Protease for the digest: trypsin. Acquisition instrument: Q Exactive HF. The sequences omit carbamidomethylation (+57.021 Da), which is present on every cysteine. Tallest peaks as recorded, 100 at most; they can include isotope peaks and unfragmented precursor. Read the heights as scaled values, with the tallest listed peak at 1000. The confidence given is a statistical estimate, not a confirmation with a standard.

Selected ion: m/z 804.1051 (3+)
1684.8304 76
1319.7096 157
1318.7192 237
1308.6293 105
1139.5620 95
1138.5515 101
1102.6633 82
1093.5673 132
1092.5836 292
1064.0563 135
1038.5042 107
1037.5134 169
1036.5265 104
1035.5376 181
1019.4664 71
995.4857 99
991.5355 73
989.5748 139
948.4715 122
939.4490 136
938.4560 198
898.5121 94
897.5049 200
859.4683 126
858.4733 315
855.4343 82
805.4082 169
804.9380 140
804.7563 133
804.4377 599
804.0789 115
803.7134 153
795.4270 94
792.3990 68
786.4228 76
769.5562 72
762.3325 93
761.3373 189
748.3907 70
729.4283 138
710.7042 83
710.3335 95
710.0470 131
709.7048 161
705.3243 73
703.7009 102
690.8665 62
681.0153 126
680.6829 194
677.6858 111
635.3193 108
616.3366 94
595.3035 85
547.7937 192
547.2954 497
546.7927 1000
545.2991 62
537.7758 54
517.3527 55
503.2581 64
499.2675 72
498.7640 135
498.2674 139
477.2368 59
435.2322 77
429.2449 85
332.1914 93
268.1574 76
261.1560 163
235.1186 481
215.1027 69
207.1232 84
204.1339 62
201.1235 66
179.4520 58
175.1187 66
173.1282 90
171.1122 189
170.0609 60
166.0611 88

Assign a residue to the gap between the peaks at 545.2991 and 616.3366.
Delta = 71.0375; match: alanine (A) (residue mass 71.0371).

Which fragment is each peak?
204.1339 [y(2)]; 261.1560 [y(3)]; 332.1914 [y(4)]; 545.2991 [y(6)]; 616.3366 [y(7)]; 729.4283 [y(8)]; 858.4733 [y(9)]; 498.2674 [y(10)(2+)]; 1092.5836 [y(11)]; 546.7927 [y(11)(2+)]; 1308.6293 [y(13)]; 1064.0563 [y(21)(2+)]; 709.7048 [y(21)(3+)]; 171.1122 [b(2)]; 989.5748 [b(10)]; 1102.6633 [b(11)]; 1318.7192 [b(13)]; 595.3035 [y(12)-H2O(2+)]; 173.1282 [internal-VT-CO]; 201.1235 [internal-VT]; 207.1232 [internal-PH-CO]; 235.1186 [internal-PH]; 547.2954 [y(11)(2+) isotope]; 547.7937 [y(11)(2+) 2nd isotope]

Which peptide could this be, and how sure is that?
AVLPHGVTTIITDPHEIANVAGGK (firm, 99%)